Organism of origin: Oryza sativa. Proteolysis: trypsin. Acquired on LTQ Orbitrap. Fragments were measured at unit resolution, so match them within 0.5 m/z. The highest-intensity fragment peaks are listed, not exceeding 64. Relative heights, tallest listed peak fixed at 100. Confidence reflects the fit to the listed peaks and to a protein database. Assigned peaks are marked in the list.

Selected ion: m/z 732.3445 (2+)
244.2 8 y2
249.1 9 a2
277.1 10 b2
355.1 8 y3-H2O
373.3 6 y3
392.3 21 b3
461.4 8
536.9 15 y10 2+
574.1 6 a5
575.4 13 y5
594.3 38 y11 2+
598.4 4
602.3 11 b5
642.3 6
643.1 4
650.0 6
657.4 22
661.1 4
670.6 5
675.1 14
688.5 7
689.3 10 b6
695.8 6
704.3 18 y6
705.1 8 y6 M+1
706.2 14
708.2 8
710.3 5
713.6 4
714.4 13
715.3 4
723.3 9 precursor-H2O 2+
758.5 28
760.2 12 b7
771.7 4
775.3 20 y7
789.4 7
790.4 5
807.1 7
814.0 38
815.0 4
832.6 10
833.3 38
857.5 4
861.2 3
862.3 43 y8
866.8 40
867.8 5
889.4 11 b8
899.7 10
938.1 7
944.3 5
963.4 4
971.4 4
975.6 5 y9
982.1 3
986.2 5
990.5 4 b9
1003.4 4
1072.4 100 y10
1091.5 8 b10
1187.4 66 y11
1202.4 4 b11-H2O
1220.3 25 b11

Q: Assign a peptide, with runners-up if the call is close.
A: FEDPISAETTEPK
Certainty: 0.99